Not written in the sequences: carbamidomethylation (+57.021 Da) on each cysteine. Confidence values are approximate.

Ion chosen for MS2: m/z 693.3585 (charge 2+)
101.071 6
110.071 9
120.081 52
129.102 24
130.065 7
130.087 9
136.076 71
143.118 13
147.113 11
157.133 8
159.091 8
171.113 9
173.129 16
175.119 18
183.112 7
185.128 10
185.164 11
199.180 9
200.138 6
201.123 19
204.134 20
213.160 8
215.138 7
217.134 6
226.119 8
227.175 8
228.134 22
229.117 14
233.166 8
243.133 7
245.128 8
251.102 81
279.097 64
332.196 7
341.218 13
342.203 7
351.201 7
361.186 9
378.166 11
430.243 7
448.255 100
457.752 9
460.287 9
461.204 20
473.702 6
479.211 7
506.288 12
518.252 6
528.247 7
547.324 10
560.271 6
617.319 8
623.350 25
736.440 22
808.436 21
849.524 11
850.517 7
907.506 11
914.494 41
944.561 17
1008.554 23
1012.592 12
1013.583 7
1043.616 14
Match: DYVTVNFVPFGK
Estimated probability: 0.99
Modified residues: none | Molecular formula: C67H96N14O18 | Intensity explained: 59% | Backbone bonds with an ion: 9 of 11 | Protein: Gamma-interferon inducible lysosomal thiol reductase (100121049, A0A7M7G873) | Position in protein: 55-66 | Organism: Nasonia vitripennis | Observed mass: 1384.702 Da
Annotated peaks:
- imm(F), 120.081
- y1-H2O, 129.102
- y1-NH3, 130.087
- imm(Y), 136.076
- y1, 147.113
- int(VT-CO), 173.129
- int(VT-H2O), 183.112
- int(VT), 201.123
- y2, 204.134
- int(PF-CO), 217.134
- int(PF), 245.128
- a2, 251.102
- b2, 279.097
- y3, 351.201
- int(VNF), 361.186
- b3, 378.166
- y4-H2O, 430.243
- y4, 448.255
- b4-H2O, 461.204
- b4, 479.211
- y5, 547.324
- b5-H2O, 560.271
- y7, 808.436
- y8, 907.506
- y9, 1008.554

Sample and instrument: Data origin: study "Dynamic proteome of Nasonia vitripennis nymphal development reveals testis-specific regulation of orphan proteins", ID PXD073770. Sample organism: Nasonia vitripennis. Proteins were digested with trypsin. Source instrument: Q Exactive HF.